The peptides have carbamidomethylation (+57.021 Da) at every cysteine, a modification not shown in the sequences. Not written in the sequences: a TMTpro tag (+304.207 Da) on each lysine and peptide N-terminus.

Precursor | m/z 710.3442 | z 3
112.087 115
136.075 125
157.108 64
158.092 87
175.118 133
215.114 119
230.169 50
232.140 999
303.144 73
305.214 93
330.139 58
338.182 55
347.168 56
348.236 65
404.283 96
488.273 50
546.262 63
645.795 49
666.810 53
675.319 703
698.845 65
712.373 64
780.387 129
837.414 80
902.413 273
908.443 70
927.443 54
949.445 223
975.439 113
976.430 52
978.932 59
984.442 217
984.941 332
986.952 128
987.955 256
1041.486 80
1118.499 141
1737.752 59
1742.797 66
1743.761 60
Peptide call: VTCDGAYRPVCAQDGR [99%]
Formula: C81[13C]7H142N26[15N]2O29S2
Monoisotopic mass: 2128.0114 Da
Matched intensity: 65%
Backbone bonds with an ion: 10 of 15
Protein match: Agrin (AGRN, O00468)
Location: 419-434
Observed mass: 2128.011 Da
Residues whose order the peaks leave open: T2-D4, Y7-R8, P9-V10, A12-Q13
Annotation: 232.140 -> y2 | 675.319 -> y12 2+ | 902.413 -> y8 | 949.445 -> b14 2+ | 175.118 -> y1 | 780.387 -> b4 | 136.075 -> Imm-Y | 215.114 -> y2-NH3 | 112.087 -> Imm-R-NH3 | 404.283 -> b1 | 305.214 -> whole tag | 158.092 -> y1-NH3 | 1041.486 -> y9-NH3 | 837.414 -> b5 | 908.443 -> b6 | 157.108 -> y1-H2O | 712.373 -> b10 2+ | 546.262 -> y5 | 330.139 -> y3-NH3 | 347.168 -> y3 | 666.810 -> y12-NH3 2+

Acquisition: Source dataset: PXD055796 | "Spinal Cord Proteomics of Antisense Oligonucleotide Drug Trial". Sample species: Homo sapiens. Sample conditions: run type: fraction series; material: spinal cord tissue; extract: high-pH reversed-phase peptide fraction; fraction: 62. Proteins were proteolysed with trypsin. Measured on Orbitrap Astral (HCD).